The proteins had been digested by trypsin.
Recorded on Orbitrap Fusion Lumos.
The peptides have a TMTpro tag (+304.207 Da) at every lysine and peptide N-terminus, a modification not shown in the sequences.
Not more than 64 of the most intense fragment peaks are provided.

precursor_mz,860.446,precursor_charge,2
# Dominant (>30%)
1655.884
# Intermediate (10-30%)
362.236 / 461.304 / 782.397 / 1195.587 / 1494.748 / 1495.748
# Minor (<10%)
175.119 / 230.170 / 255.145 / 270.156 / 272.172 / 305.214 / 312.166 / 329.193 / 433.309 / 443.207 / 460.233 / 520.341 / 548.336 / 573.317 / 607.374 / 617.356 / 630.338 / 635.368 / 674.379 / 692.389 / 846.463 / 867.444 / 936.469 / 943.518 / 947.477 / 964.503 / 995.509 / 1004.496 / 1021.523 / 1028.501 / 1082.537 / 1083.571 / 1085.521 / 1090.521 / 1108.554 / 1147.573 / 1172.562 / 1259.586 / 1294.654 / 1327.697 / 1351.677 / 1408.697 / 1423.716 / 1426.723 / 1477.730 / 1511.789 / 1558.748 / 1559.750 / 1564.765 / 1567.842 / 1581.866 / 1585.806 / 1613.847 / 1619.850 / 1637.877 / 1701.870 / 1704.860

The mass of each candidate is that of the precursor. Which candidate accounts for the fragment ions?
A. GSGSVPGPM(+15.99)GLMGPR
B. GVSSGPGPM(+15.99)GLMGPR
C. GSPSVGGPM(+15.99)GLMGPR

(B)

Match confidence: secure
Labelled peaks:
  175.119 y1
  255.145 y2-NH3
  272.172 y2
  305.214 tag ion
  312.166 y3-NH3
  329.193 y3
  362.236 b1
  433.309 a2
  443.207 y4-NH3
  460.233 y4
  461.304 b2
  520.341 a3
  548.336 b3
  573.317 y5
  607.374 a4
  617.356 b4-H2O
  630.338 y6
  635.368 b4
  674.379 b5-H2O
  692.389 b5
  846.463 b7
  867.444 y9-CH4SO
  943.518 b8
  964.503 y10-CH4SO
  1021.523 y11-CH4SO
  1028.501 y10
  1083.571 b10-CH4SO
  1085.521 y11
  1108.554 y12-CH4SO
  1147.573 b10
  1172.562 y12
  1195.587 y13-CH4SO
  1259.586 y13
  1294.654 y14-CH4SO
  1327.697 b12-CH4SO